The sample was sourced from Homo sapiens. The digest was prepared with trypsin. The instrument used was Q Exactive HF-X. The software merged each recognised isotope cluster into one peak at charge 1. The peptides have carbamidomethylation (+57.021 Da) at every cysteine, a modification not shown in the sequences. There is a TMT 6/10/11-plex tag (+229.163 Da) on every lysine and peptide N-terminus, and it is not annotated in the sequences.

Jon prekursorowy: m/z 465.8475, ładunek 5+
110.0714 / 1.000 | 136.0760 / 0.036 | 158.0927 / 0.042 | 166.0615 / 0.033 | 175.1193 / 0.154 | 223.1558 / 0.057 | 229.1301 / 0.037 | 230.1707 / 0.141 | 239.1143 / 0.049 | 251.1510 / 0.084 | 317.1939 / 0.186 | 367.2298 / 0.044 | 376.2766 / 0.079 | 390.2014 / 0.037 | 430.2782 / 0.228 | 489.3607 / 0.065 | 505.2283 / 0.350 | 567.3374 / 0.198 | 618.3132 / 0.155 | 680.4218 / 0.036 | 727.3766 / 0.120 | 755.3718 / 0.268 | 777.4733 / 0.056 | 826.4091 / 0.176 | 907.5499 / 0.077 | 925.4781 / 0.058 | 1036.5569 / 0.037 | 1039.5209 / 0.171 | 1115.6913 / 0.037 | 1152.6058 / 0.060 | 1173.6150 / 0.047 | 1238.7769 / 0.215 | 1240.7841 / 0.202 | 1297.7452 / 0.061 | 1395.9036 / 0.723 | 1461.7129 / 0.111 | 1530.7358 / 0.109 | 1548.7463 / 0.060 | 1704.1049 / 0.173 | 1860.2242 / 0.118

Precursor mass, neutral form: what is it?
The value is 2324.201 Da, the product of (m/z − 1.00728) and 5.

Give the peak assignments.
- y1 +R, 175.1193
- y3 +AA, 317.1939
- y4 +I, 430.2782
- y5 +H, 567.3374
- y6 +L, 680.4218
- y7 +P, 777.4733
- y10 +GDS, 1036.5569
- y11 +H, 1173.6150
- b1 +C, 390.2014
- b2 +D, 505.2283
- b3 +L, 618.3132
- b4 +H, 755.3718
- b5 +A, 826.4091
- b6 +V, 925.4781
- b7 +N, 1039.5209
- b8 +I, 1152.6058
- b11 +HGD, 1461.7129
- b12 +S, 1548.7463
- y1-NH3, 158.0927
- y2-NH3, 229.1301
- b12-H2O, 1530.7358
- a4, 727.3766
- internal LH-CO, 223.1558
- internal LH, 251.1510
- H immonium, 110.0714
- intact tag, 230.1707

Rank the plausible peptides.
CDLHAVNIHGDSPLHIAAR (99%)

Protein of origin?
Histone-lysine N-methyltransferase EHMT1 (EHMT1, Q9H9B1), residues 930 to 948.

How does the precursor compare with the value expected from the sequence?
Calculated m/z 465.8475 implies an error of 0.0 ppm.

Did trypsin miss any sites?
No site was missed.

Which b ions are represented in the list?
b1, b2, b3, b4, b5, b6, b7, b8, b11 and b12.